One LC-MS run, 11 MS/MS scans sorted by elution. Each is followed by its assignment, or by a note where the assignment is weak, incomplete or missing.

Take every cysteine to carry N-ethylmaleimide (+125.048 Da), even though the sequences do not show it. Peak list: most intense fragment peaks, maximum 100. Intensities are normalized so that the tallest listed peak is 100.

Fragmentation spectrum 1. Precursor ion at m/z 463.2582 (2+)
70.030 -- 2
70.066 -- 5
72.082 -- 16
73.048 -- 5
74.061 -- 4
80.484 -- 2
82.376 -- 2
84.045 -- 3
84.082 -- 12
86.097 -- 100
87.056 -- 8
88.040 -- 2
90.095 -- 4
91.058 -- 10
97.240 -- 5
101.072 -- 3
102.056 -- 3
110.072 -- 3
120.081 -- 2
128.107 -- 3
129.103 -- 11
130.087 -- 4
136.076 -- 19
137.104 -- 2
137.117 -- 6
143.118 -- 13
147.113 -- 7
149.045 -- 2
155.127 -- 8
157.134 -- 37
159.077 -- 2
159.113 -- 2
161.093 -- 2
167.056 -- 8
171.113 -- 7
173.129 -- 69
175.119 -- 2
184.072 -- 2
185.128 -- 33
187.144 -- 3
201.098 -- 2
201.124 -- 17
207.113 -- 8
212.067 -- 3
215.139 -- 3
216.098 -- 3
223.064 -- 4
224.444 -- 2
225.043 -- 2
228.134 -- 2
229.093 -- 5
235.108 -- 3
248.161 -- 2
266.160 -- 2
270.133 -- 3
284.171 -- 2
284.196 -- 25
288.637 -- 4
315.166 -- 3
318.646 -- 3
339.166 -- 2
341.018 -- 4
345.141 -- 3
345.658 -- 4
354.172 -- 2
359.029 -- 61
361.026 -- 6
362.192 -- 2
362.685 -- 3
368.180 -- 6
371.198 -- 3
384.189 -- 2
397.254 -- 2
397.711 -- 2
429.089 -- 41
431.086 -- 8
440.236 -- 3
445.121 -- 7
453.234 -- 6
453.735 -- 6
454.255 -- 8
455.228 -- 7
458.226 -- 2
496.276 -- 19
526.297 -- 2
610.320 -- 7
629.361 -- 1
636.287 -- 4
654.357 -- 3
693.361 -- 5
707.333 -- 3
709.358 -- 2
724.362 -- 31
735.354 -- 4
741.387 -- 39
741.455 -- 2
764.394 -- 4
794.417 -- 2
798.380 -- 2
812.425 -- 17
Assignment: LASQEIEK[+8.0142]
Reliability: 99%
Lower-ranked matches: none
Precursor mass error: +1.2 ppm
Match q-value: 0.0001
Fragment annotation:
E-H2O immonium	84.045
L/I immonium	86.097
Q immonium	101.072
E immonium	102.056
y1-H2O	137.117
y1	155.127
a2	157.134
b2	185.128
y2-H2O	266.160
y2	284.171
internal SQE	345.141
y6-H2O²⁺	362.192
y6-NH3²⁺	362.685
y6²⁺	371.198
y3	397.254
y7-H2O²⁺	397.711
parent-H2O²⁺	454.255
internal SQEI	458.226
y4	526.297
y5	654.357
y6-NH3	724.362
y6	741.387
y7-H2O	794.417
y7	812.425

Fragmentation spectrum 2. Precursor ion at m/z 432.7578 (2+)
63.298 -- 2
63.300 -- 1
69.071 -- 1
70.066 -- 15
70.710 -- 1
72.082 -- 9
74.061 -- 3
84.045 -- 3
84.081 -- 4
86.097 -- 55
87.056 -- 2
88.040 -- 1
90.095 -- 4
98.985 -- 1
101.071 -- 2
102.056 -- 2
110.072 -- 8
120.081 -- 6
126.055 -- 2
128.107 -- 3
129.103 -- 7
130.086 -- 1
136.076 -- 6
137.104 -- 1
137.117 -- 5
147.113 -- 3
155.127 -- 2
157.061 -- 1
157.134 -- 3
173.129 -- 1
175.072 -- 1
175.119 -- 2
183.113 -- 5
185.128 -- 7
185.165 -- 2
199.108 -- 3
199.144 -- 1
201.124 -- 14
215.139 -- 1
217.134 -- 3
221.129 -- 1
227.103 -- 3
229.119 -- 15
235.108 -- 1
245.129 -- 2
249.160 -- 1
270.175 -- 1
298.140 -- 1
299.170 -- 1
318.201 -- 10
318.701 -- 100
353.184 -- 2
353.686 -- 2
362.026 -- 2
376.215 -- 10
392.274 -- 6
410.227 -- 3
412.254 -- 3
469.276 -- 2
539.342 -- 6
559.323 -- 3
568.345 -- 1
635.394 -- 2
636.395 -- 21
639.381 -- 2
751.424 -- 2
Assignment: IDPFAK[+8.0142]R[+10.0083]
Reliability: 98%
Lower-ranked matches: none
Precursor mass error: +3.1 ppm
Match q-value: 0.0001
From protein: Widerborst, isoform H (wdb, A0A6F7R657)
Residues: 195-201
Fragment annotation:
P immonium	70.066
L/I immonium	86.097
D immonium	88.040
F immonium	120.081
y1	185.128
a2	201.124
internal PF-CO	217.134
b2	229.119
internal PF	245.129
y4²⁺	270.175
y5²⁺	318.701
y6²⁺	376.215
y3	392.274
y4	539.342
y5	636.395
y6	751.424

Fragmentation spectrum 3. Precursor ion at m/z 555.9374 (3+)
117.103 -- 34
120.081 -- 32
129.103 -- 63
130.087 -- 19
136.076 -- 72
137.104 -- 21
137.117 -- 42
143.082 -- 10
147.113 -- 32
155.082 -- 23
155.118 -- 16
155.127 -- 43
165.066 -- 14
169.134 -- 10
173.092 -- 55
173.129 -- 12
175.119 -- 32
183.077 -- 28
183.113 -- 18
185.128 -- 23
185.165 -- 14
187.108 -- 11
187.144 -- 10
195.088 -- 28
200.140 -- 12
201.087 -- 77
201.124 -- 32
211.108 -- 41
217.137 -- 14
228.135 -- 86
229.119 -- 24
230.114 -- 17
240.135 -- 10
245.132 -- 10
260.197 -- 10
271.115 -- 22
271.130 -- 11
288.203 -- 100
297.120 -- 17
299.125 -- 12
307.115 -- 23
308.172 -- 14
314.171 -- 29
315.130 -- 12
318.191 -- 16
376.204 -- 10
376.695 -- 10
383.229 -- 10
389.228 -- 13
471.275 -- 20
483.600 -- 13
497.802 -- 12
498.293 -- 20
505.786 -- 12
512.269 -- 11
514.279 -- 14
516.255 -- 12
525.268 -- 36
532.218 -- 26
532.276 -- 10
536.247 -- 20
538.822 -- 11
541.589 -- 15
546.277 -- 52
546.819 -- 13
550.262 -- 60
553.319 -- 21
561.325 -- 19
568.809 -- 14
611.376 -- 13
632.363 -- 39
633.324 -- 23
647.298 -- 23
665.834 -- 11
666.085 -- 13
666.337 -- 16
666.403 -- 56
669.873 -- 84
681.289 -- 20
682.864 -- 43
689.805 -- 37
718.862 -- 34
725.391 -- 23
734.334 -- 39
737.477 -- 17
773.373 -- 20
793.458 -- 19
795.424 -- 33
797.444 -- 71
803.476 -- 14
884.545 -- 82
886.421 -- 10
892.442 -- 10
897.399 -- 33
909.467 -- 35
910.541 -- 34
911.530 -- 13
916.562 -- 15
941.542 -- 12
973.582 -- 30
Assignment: [+26.0157]-KLDEKEYSDEDLR
Reliability: 25%
Lower-ranked matches: none
Fragment annotation:
Y immonium	136.076
b1	155.118
y1	175.119
b3-H2O²⁺	183.113
y2	288.203
b6-H2O²⁺	376.204
b6-NH3²⁺	376.695
b3	383.229
b4	512.269
y4	532.276
parent-NH3³⁺	550.262
y5	647.298
b11-NH3²⁺	681.289
b11²⁺	689.805
y6	734.334
y7	897.399

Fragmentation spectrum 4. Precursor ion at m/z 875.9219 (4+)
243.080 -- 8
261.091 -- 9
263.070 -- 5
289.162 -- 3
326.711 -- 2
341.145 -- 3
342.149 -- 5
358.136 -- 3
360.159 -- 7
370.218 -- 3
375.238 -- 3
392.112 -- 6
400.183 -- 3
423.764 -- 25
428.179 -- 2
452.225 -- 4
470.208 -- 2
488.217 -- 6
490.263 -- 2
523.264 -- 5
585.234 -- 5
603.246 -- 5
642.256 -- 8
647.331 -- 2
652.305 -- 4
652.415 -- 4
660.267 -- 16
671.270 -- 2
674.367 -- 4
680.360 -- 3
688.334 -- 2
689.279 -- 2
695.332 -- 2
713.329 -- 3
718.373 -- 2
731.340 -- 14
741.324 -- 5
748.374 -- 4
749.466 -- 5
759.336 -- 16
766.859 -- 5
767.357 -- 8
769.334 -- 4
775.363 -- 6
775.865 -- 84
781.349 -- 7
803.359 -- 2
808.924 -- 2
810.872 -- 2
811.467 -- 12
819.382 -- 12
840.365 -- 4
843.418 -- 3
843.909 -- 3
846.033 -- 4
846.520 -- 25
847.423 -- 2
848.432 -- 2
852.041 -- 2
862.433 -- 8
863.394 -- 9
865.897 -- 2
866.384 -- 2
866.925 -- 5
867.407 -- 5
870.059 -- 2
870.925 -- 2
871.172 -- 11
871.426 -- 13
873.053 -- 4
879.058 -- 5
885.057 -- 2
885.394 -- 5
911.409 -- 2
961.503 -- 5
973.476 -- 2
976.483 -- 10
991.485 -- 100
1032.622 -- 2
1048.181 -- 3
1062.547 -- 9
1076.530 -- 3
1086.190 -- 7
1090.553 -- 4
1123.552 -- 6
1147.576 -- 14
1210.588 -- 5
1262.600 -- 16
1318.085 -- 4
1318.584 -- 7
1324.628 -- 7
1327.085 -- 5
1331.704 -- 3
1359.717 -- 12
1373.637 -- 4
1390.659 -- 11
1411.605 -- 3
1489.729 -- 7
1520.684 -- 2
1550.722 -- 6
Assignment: EIDDEDEEKYRPPPAHHN[+0.9840]M[+15.9949]FSVPPPPILGR as its M+1 isotope
Reliability: 45%
Lower-ranked matches: EIDDEDEEKYRPPPAHHNM[+15.9949]FSVPPPPILGR as its M+2 isotope (confidence 15%)
The 1 Da shift has two readings: isotope or deamidation.
Fragment annotation (best match):
y6²⁺	326.711
y7²⁺	375.238
y8²⁺	423.764
y6	652.415
y7	749.466
y8	846.520
parent-H2O⁴⁺	871.172
parent-H2O⁴⁺ iso1	871.426
b22³⁺	885.394
y10	1032.622
y27³⁺	1048.181
b22-H2O²⁺	1318.584

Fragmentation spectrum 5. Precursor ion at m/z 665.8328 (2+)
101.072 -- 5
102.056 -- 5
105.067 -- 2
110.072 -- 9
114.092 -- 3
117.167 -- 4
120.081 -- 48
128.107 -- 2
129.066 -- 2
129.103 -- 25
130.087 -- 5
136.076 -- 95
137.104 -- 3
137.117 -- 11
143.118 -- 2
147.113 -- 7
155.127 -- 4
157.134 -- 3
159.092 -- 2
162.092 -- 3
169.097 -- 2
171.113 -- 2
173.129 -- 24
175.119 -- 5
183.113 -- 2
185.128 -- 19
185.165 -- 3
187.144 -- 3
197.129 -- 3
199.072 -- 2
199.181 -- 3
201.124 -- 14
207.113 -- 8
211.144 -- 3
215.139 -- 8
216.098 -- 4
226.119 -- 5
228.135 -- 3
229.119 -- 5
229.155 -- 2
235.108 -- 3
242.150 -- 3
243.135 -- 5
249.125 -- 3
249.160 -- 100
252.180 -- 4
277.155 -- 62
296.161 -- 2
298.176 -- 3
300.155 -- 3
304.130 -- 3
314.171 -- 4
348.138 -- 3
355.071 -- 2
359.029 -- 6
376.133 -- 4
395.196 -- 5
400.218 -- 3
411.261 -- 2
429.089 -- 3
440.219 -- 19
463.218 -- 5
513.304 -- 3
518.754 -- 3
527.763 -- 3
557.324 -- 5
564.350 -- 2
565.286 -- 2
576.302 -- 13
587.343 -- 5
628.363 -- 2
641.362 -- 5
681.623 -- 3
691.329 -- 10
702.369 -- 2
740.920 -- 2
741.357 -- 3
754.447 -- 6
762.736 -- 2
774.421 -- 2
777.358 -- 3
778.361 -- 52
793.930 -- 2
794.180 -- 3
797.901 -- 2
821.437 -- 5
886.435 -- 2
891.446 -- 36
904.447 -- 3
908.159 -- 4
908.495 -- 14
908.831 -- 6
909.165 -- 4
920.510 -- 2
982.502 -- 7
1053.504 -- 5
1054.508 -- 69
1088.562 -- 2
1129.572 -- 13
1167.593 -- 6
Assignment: YLYLSDLYDR[+10.0083]
Reliability: 99%
Lower-ranked matches: none
Precursor mass error: +2.3 ppm
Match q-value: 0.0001
From protein: Malic enzyme (Men-b, E1JIZ4)
Residues: 110-119
Fragment annotation:
Y immonium	136.076
internal LS-CO	173.129
internal LS-H2O	183.113
y1	185.128
internal LS	201.124
internal DL	229.119
a2	249.160
b2	277.155
y2	300.155
b3	440.219
y3	463.218
y8-H2O²⁺	518.754
y8²⁺	527.763
y4	576.302
y5	691.329
y6	778.361
y7	891.446
y8	1054.508
y9	1167.593

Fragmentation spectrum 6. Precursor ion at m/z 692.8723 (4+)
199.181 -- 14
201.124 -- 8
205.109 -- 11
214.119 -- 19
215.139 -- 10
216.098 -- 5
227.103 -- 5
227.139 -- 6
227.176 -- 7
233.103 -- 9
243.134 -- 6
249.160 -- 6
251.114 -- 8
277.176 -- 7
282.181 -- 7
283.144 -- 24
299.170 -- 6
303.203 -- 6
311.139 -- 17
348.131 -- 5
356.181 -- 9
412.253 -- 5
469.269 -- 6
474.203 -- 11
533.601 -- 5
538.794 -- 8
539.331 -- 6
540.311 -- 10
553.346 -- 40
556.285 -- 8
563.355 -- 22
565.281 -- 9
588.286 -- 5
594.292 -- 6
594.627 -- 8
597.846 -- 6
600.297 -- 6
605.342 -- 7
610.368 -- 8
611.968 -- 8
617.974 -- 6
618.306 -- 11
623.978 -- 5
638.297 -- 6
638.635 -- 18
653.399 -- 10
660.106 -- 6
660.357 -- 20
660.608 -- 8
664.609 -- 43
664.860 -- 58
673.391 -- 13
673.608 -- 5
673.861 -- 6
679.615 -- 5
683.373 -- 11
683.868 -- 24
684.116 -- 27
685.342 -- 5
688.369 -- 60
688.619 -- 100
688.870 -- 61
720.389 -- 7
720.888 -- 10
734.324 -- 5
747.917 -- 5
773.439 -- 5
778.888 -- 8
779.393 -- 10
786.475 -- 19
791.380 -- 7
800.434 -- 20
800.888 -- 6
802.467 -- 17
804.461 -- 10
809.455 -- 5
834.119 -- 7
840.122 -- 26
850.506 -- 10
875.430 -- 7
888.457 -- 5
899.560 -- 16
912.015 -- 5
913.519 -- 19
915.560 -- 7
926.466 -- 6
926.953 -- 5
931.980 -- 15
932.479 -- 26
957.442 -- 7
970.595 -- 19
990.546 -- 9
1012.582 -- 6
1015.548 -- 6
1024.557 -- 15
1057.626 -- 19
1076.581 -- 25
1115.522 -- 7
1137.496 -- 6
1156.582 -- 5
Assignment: [+42.0106]-AHDLNKPESQILADHSALLEQLGVK
Reliability: 30%
Lower-ranked matches: none
Fragment annotation:
b2-H2O	233.103
b2	251.114
internal QLG	299.170
y3	303.203
b3-H2O	348.131
y11²⁺	597.846
b16³⁺	600.297
b17³⁺	623.978
y24⁴⁺	664.609
y24⁴⁺ iso1	664.860
y6	673.391
y19³⁺	683.373
parent-H2O⁴⁺	688.369
parent-NH3⁴⁺	688.619
parent-NH3⁴⁺ iso1	688.870
b14-H2O²⁺	778.888
b14-H2O²⁺ iso1	779.393
y7	786.475
y23³⁺	840.122
y8	899.560
b17-NH3²⁺	926.953
y9	970.595
y19-H2O²⁺	1015.548
y19²⁺	1024.557
y10	1057.626

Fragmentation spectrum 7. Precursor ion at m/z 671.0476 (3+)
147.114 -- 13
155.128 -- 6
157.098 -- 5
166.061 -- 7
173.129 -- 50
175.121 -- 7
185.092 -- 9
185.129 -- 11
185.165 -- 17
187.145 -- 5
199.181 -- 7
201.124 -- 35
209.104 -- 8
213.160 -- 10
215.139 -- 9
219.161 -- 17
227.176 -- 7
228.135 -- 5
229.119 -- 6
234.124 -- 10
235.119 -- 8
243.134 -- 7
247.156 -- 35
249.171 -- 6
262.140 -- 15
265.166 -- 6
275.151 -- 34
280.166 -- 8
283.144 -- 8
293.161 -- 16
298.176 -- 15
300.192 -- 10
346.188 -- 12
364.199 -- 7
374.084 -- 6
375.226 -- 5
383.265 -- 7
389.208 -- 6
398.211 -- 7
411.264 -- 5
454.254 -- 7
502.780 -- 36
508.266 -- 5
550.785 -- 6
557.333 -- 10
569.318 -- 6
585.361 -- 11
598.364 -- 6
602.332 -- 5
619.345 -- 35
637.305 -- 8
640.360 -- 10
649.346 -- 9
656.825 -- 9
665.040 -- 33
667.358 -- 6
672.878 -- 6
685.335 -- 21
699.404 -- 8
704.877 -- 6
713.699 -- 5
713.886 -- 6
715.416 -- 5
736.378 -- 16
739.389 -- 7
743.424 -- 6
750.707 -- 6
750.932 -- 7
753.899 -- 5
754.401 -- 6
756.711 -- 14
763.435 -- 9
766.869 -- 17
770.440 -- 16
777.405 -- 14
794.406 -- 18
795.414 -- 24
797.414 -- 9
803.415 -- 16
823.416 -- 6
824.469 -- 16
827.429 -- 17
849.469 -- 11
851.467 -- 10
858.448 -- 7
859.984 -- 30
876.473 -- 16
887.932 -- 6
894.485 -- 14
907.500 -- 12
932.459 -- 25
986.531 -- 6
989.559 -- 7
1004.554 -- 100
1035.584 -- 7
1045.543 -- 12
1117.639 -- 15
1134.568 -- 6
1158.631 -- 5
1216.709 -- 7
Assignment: [+42.0106]-LHAFGVQVLPHANPLLDK
Reliability: 80%
Lower-ranked matches: none
Fragment annotation:
y1	147.114
internal GV	157.098
internal VL-CO	185.165
internal LL-CO	199.181
internal LD-CO	201.124
internal HA	209.104
internal VL	213.160
internal LL	227.176
internal VQ	228.135
internal LD	229.119
internal PH	235.119
y2	262.140
a2	265.166
b2-H2O	275.151
b2	293.161
b3-H2O	346.188
b3	364.199
y3	375.226
b7-H2O²⁺	389.208
b7²⁺	398.211
y8²⁺	454.254
y9²⁺	502.780
y5	585.361
y17³⁺	619.345
b6-H2O	649.346
parent-H2O³⁺	665.040
b6	667.358
y6	699.404
b13-H2O²⁺	704.877
b13²⁺	713.886
y14²⁺	750.932
b14-NH3²⁺	753.899
b14-NH3²⁺ iso1	754.401
y7	770.440
b7-H2O	777.405
b7	795.414
y15²⁺	824.469
y16-NH3²⁺	851.467
y16²⁺	859.984
b8-H2O	876.473
b8	894.485
y8	907.500
b9-H2O	989.559
y9	1004.554
y10	1117.639
y11	1216.709

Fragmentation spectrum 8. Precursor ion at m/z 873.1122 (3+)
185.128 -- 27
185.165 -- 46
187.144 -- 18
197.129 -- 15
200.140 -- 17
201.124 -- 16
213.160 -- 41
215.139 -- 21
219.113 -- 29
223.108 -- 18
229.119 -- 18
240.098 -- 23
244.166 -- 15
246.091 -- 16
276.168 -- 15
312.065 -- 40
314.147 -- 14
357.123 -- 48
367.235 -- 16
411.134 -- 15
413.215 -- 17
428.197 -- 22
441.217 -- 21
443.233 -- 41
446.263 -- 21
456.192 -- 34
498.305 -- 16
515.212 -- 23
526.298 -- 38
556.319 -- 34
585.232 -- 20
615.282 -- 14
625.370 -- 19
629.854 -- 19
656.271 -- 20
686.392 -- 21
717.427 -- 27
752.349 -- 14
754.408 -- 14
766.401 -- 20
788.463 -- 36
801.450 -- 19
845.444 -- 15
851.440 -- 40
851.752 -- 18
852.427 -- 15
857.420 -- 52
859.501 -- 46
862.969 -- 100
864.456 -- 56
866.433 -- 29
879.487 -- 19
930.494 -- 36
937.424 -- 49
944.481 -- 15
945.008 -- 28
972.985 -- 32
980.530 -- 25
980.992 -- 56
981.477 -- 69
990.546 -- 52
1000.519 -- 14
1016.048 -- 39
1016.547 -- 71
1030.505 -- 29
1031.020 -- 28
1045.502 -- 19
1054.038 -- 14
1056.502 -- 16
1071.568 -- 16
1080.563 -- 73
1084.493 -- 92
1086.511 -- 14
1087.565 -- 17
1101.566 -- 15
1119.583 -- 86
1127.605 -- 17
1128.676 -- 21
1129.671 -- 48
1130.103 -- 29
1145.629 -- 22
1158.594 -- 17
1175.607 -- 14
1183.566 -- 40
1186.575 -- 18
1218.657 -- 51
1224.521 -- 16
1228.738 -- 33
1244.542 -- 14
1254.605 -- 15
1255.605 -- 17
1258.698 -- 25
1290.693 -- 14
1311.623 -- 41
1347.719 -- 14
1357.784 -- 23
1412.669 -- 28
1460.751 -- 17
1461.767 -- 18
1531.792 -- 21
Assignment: CQVEAAMEKEILSKENQIGLEK as its M+2 isotope
Reliability: 99%
Lower-ranked matches: none
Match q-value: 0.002
From protein: GH01188p (Dmel\CG5886, Q9VBL3)
Residues: 194-215
Fragment annotation:
b2	357.123
internal NQIG	413.215
a3	428.197
y4	446.263
b3	456.192
b4	585.232
y11²⁺	629.854
b5	656.271
y12²⁺	686.392
y7	801.450
parent-H2O³⁺	866.433
y15²⁺	879.487
y8	930.494
y16²⁺	945.008
y17²⁺	980.530
y18²⁺	1016.048
y18²⁺ iso1	1016.547
y19-H2O²⁺	1071.568
y19²⁺	1080.563
y10-H2O	1127.605
y20²⁺	1130.103
y10	1145.629
b10	1244.542
y11	1258.698

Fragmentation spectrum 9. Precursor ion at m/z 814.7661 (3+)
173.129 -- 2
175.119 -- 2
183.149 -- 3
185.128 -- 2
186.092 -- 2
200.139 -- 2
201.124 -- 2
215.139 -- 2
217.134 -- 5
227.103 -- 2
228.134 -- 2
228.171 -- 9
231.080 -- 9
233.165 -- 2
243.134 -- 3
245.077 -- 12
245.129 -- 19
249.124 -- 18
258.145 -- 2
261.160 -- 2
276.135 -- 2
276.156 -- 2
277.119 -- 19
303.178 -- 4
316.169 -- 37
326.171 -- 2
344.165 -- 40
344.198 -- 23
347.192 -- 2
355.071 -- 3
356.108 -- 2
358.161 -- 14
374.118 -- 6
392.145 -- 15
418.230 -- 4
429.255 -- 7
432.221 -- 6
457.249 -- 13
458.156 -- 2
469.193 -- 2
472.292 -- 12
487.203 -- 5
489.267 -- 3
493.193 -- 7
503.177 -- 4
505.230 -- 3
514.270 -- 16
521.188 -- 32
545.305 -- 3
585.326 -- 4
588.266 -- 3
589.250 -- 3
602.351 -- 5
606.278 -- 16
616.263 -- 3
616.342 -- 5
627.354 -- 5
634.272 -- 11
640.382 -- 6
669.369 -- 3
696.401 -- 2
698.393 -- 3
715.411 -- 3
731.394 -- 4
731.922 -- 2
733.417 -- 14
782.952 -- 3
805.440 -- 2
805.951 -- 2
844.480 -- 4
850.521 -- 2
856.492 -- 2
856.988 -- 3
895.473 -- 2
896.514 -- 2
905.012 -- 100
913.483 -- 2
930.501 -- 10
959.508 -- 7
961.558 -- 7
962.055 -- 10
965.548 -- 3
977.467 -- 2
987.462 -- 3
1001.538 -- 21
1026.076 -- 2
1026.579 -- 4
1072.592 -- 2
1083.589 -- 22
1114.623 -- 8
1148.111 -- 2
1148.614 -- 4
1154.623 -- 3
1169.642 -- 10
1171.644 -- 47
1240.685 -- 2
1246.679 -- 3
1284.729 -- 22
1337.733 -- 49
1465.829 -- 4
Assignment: FQ[+0.9840]DEIPFVKPAPIDLELAAAEK
Reliability: 99%
Lower-ranked matches: none
Precursor mass error: +1.4 ppm
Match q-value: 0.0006
From protein: serine--tRNA ligase (SerRS, Q9VQL1)
Residues: 465-486
Fragment annotation:
internal LA	185.128
internal EI-CO	215.139
internal PF-CO	217.134
internal VK	228.171
internal EI	243.134
internal Q[+0.9840]D	245.077
internal PF	245.129
a2	249.124
y2-H2O	258.145
y2	276.156
b2	277.119
internal PID	326.171
internal PFV	344.198
y3	347.192
internal Q[+0.9840]DE-H2O	356.108
internal DEI	358.161
internal Q[+0.9840]DE	374.118
b3	392.145
y4	418.230
internal PFVK	472.292
internal Q[+0.9840]DEI	487.203
y5	489.267
a4	493.193
b4-H2O	503.177
b4	521.188
y11²⁺	585.326
y6	602.351
a5	606.278
b5-H2O	616.263
b5	634.272
internal PFVKPA	640.382
y13²⁺	669.369
y7	731.394
y14²⁺	733.417
y15²⁺	782.952
y8	844.480
y16²⁺	856.492
y16²⁺ iso1	856.988
y17²⁺	905.012
y9	959.508
y18²⁺	961.558
y18²⁺ iso1	962.055
b8	977.467
y19²⁺	1026.076
y19²⁺ iso1	1026.579
y10	1072.592
y20²⁺	1083.589
y21²⁺	1148.111
y21²⁺ iso1	1148.614
y11	1169.642
y12	1240.685
y13	1337.733
y14	1465.829

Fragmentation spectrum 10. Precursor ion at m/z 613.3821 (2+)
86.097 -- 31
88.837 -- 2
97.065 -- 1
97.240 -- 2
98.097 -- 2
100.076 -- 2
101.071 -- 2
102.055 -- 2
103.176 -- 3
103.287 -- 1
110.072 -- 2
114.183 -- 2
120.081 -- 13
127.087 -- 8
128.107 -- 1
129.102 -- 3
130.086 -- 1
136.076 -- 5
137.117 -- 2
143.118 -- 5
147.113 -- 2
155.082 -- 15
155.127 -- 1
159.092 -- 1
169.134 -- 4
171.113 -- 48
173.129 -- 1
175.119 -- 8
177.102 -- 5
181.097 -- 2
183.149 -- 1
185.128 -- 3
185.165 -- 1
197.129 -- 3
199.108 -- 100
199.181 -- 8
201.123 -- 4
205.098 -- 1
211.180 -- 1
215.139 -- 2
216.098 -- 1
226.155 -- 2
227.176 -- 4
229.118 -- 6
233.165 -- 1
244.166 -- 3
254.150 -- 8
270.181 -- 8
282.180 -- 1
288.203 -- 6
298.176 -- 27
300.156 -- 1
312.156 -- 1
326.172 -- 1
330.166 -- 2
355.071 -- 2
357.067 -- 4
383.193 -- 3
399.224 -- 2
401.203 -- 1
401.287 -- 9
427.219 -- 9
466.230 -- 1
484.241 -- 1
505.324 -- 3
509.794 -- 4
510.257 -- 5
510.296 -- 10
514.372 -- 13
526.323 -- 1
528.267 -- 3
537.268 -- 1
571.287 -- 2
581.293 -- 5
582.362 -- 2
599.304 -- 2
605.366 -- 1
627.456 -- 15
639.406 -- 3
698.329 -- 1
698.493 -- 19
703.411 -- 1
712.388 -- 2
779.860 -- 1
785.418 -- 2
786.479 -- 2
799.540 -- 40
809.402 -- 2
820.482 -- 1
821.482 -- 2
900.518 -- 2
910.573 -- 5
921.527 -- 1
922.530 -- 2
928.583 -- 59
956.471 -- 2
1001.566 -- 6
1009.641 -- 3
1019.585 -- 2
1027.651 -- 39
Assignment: [+26.0157]-TAVETAILLLR
Reliability: 70%
Lower-ranked matches: none
Fragment annotation:
L/I immonium	86.097
a1	100.076
E immonium	102.055
a2	171.113
y1	175.119
b2-H2O	181.097
internal AI	185.128
b2	199.108
internal IL-CO	199.181
internal VE-CO	201.123
internal IL	227.176
internal VE	229.118
a3	270.181
y2	288.203
b3	298.176
internal AVE	300.156
internal VET-H2O	312.156
internal VET	330.166
a4	399.224
internal AVET	401.203
y3	401.287
b4	427.219
y9-H2O²⁺	505.324
b5-H2O	510.257
y4	514.372
b5	528.267
b6-H2O	581.293
b6	599.304
y5	627.456
y6	698.493
b7	712.388
y7	799.540
y8-H2O	910.573
y8	928.583
y9-H2O	1009.641
y9	1027.651

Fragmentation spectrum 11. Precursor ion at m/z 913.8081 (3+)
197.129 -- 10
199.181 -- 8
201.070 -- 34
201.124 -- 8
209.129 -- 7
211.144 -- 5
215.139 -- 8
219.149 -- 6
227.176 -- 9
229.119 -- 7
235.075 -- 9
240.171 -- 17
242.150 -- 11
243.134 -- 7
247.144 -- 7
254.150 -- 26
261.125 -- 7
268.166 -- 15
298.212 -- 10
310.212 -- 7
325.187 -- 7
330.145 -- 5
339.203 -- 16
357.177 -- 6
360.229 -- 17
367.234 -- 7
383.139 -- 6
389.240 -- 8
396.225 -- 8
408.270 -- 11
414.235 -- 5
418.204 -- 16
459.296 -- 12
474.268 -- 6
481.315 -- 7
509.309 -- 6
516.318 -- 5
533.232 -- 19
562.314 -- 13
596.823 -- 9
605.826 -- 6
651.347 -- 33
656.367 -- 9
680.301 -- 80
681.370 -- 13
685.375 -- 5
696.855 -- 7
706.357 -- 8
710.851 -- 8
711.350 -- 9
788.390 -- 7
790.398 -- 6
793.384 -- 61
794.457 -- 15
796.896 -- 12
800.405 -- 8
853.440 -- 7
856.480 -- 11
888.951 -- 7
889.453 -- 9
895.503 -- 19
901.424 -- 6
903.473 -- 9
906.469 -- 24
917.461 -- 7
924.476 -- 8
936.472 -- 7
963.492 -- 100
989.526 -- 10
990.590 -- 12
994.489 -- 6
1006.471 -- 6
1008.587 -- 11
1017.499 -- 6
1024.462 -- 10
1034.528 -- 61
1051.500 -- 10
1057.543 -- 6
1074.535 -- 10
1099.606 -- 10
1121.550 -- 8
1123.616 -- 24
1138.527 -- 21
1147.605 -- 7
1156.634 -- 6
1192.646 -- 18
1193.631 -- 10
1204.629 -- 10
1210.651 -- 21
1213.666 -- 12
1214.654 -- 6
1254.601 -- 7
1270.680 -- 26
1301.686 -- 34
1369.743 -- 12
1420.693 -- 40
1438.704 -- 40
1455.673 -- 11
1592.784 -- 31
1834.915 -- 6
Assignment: [+26.0157]-IGLFSHITLDSCPGLAGLLFDNER
Reliability: 35%
Lower-ranked matches: none
Fragment annotation:
b2	197.129
internal LL-CO	199.181
internal LD-CO	201.124
internal IT	215.139
internal LL	227.176
internal LD	229.119
internal GLA	242.150
internal PGL	268.166
b3	310.212
internal PGLA	339.203
internal CPG	383.139
internal PGLAG	396.225
y3	418.204
internal PGLAGL	509.309
y4	533.232
b10²⁺	562.314
b11-H2O²⁺	596.823
b11²⁺	605.826
y12²⁺	651.347
y5	680.301
b6	681.370
b12-H2O²⁺	710.851
b12-H2O²⁺ iso1	711.350
y6	793.384
b7	794.457
b14²⁺	796.896
b15²⁺	853.440
b16²⁺	888.951
b16²⁺ iso1	889.453
b8	895.503
y7	906.469
b17²⁺	917.461
y8	963.492
b9	1008.587
y9-NH3	1017.499
y9	1034.528
b10	1123.616
y10	1147.605
b11-H2O	1192.646
y11	1204.629
b11	1210.651
y12	1301.686
b12-H2O	1420.693
b12	1438.704
b14	1592.784

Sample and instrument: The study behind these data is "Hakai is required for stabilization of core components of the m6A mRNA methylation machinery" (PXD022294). The analysed material came from Drosophila melanogaster. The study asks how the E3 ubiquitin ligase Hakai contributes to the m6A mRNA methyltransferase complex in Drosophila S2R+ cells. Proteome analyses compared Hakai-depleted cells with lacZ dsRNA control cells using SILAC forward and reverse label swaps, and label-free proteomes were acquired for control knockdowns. Digested with trypsin. Precursors were fragmented using HCD; instrument: Q Exactive Plus.